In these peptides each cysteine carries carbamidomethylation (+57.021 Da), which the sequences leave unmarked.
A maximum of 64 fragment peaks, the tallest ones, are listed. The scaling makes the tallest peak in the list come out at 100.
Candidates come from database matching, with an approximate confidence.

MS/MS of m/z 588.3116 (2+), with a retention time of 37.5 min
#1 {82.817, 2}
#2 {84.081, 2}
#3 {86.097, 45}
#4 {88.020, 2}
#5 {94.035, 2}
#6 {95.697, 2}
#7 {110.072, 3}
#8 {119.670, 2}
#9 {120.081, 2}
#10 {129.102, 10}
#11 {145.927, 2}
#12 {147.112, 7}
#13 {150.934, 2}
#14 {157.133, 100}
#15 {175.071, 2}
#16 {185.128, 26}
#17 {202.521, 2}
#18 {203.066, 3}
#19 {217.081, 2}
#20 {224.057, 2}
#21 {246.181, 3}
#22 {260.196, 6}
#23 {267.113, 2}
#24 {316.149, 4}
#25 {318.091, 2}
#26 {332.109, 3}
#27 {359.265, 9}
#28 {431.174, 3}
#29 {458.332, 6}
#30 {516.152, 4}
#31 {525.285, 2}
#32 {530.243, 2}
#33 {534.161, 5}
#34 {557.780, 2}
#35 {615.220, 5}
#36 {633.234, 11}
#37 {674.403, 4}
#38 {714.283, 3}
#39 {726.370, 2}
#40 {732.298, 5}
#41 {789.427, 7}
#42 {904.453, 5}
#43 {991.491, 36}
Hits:
#1 AISDDSEVVLK - 99%
Modifications: none
Monoisotopic mass: 1174.6081 Da
Mass error: +0.4 ppm
Protein match: Phosphatidylserine decarboxylase (ASPBRDRAFT_49221, A0A1L9U396)
Species: Aspergillus brasiliensis
Peptide ends: one end was not made by the enzyme
Residues the ladder does not order: A1-I2, S6-E7
Assignments:
- 84.08: imm(K-NH3)
- 86.10: imm(L/I)
- 129.10: y1-H2O
- 147.11: y1
- 157.13: a2
- 175.07: int(SD-CO)
- 185.13: b2
- 203.07: int(SD)
- 217.08: int(SE)
- 260.20: y2
- 316.15: int(ISD)
- 318.09: int(SDD)
- 332.11: int(DSE)
- 359.27: y3
- 431.17: int(ISDD)
- 458.33: y4
- 674.40: y6
- 789.43: y7
- 904.45: y8
- 991.49: y9

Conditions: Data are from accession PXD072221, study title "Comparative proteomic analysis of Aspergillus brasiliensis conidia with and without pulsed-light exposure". The sample was taken from Aspergillus brasiliensis CBS 101740. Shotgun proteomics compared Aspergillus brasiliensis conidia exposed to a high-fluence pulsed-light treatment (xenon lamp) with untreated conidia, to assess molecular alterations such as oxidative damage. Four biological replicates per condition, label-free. Sample conditions: strain: CBS 101740; material: conidia; treatment: pulsed light; dose: 1.24 J/cm2. Protease used: trypsin. Data were collected on Q Exactive HF.